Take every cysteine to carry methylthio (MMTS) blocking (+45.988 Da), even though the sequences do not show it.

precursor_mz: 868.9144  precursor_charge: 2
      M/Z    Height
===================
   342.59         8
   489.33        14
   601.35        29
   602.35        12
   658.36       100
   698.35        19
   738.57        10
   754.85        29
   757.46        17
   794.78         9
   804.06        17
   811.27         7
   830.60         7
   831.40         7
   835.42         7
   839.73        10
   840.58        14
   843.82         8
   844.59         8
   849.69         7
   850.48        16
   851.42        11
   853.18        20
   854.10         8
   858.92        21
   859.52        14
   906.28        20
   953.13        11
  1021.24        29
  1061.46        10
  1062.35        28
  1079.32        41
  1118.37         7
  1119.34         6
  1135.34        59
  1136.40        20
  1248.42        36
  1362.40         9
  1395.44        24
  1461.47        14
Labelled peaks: 658.36 = y(6), 1135.34 = y(10), 1079.32 = b(9), 1248.42 = y(11), 754.85 = y(13)++, 1021.24 = y(9), 601.35 = y(5), 1062.35 = b(9)-NH3, 1395.44 = y(12), 906.28 = y(8), 698.35 = b(6)-H2O or y(12)++, 757.46 = y(7), 1461.47 = b(13), 489.33 = b(4), 1061.46 = b(9)-H2O, 1362.40 = b(12), 831.40 = b(7), 811.27 = y(14)++
Plausible peptides:
1) DILFLNDCVGPEVEK | 99%
PTMs: only the fixed ones
Elemental formula: C76H121N17O25S2
Theoretical neutral mass: 1735.8161 Da
Error: -1.1 ppm
Bonds covered: 12 of 14
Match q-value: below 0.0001
Measured neutral mass: 1735.814 Da
Order taken from the database: P11-E12, E14-K15

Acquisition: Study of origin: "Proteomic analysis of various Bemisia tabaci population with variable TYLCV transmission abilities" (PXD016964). Sample organism: Bemisia tabaci. Sample conditions: material: whole adult insects; medium: cotton seedlings. The protease used was trypsin. Analysis was carried out on LTQ Orbitrap Velos. Fragment m/z values are accurate only to about 0.5.